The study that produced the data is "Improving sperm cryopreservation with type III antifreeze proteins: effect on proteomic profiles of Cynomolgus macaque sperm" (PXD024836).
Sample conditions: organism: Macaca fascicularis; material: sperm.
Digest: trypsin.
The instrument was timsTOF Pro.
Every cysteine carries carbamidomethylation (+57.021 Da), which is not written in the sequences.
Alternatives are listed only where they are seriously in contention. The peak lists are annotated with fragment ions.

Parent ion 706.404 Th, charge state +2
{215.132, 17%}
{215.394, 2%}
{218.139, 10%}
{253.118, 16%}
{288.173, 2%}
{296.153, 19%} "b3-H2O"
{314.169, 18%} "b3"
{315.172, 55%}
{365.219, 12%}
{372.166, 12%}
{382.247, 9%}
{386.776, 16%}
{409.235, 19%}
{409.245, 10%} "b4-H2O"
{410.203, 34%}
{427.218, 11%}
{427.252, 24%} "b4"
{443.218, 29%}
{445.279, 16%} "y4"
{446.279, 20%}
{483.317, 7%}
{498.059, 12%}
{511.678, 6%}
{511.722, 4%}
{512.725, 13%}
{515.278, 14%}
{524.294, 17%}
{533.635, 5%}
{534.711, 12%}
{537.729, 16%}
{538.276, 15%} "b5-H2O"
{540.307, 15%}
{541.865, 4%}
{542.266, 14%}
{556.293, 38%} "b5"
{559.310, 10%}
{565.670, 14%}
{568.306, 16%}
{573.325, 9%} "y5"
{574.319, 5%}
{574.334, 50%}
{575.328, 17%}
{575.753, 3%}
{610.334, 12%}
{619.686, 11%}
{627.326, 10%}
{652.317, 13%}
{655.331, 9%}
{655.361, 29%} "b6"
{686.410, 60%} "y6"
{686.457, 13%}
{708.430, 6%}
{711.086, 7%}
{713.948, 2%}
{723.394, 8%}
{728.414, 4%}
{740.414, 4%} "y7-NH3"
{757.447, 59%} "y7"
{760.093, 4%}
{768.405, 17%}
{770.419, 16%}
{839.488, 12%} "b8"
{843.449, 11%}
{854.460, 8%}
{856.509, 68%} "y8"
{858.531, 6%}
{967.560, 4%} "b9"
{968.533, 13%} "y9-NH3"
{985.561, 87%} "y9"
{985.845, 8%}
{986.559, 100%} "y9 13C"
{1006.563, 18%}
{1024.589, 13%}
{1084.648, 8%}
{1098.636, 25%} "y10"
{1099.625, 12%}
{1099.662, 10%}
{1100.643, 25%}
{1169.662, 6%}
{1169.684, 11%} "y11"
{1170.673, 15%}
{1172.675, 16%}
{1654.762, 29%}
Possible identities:
#1 ELAIEVALQNIAK (99%)
Mods: none
Chemical formula: C63H110N16O20
Calculated monoisotopic mass: 1410.8082 Da
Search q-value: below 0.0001